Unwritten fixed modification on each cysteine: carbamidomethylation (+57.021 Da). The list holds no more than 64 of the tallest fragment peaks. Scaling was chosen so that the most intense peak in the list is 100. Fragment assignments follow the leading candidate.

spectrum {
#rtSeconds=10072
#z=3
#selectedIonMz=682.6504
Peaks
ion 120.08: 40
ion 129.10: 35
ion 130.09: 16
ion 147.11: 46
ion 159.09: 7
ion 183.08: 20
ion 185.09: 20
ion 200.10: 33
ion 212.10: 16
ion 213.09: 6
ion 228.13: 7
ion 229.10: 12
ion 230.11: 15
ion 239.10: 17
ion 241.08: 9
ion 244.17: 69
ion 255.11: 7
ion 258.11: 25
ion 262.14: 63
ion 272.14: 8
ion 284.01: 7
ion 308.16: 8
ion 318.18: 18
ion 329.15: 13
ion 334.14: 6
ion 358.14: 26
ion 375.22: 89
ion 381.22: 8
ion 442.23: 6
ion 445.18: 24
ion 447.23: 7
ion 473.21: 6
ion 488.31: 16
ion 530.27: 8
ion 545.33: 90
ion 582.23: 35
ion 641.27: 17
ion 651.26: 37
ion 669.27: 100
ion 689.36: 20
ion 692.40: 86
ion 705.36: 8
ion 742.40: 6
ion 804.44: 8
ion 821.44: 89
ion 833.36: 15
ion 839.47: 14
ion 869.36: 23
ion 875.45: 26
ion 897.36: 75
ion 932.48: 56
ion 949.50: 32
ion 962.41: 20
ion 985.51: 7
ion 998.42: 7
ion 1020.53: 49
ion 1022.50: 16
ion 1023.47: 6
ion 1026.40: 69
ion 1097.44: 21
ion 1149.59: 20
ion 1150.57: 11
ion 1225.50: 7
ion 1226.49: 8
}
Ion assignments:
147.11	y1+
262.14	y2+
375.22	y3+
488.31	y4+
545.33	y5+
692.40	y6+
821.44	y7+
949.50	y8+
1020.53	y9+
1149.59	y10+
272.14	b2+
582.23	b4+
669.27	b5+
897.36	b7+
1026.40	b8+
1097.44	b9+
1225.50	b10+
129.10	y1-H2O+
130.09	y1-NH3+
932.48	y8-NH3+
255.11	b2-NH3+
651.26	b5-H2O+
833.36	b7-CH4SO+
962.41	b8-CH4SO+
641.27	a5+
869.36	a7+
1023.47	parent++
185.09	internal SP
200.10	internal AQ
229.10	internal PM
230.11	internal QE-CO
258.11	internal QE
318.18	internal FGI
329.15	internal EAQ
334.14	internal EFG
358.14	internal PME
445.18	internal SPME
447.23	internal EFGI
120.08	immonium F
What it could be:
1. DRYM(+15.99)SPMEAQEFGILDK, 99%
Chemical formula: C88H136N22O30S2 | Share of listed intensity explained: 81% | Backbone bonds with an ion: 13 of 16 | Protein: ATP-dependent Clp protease proteolytic subunit, mitochondrial (CLPP, Q16740) | Location: 227-243 | Taxon: Homo sapiens | Neutral mass: 2044.929 Da

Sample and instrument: The sample comes from Homo sapiens. Recorded for this sample: strain: HEK293T; material: cells; method: Q Exactive, data-dependent MS/MS. Enzyme used for proteolysis: trypsin. Fragment ions were generated by HCD.